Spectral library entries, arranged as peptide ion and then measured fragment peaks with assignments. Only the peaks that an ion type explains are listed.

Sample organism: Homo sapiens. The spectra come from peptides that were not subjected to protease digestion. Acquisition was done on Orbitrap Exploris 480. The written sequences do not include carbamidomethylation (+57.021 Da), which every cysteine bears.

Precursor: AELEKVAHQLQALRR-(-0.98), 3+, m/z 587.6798
102.055	69	imm E
173.094	287	a2
201.087	508	b2
215.139	55	int. EL-CO
243.135	83	int. EL
314.171	157	b3
443.214	89	b4
483.291	116	y12+++
510.813	163	y8++
520.987	824	y13+++
546.331	513	y9++
564.001	258	y14+++
581.679	124	p-H2O+++
582.008	300	p-NH3+++
595.866	819	y10++
651.402	72	y11-NH3++
659.914	907	y11++
670.379	72	b6
715.925	99	y12-NH3++
724.435	999	y12++
772.465	81	y13-NH3++
780.977	892	y13++
845.498	71	y14++
Certainty: very high, 99%

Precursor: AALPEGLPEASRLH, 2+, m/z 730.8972
143.082	60	b2
156.077	90	y1
211.144	62	int. LP
227.103	82	int. PE
256.166	64	b3
284.125	109	int. PEG
397.209	184	int. LPEG
539.283	94	b6
583.339	41	y5
603.319	945	y11++
624.375	61	a7
652.367	124	b7
659.860	142	y12++
712.372	83	y6
809.428	999	y7
922.517	51	y8
979.535	162	y9
1108.579	66	y10
1205.629	422	y11
Certainty: very high, 99%

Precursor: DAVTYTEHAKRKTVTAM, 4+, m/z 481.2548
102.055	89	imm E
104.053	156	imm M
110.071	71	imm H
136.076	194	imm Y
150.059	422	y1
159.077	999	a2
173.129	238	int. VT-CO
187.072	513	b2
201.124	165	int. VT
221.097	72	y2
237.124	359	int. TY-CO
265.119	76	int. TY
286.141	69	b3
512.605	155	y13+++
546.289	419	y14+++
571.827	96	y10++
579.312	175	y15+++
579.645	212	y15+++ iso1
636.352	112	y11++
686.873	646	y12++
768.406	610	y13++
818.929	461	y14++
Certainty: very high, 99%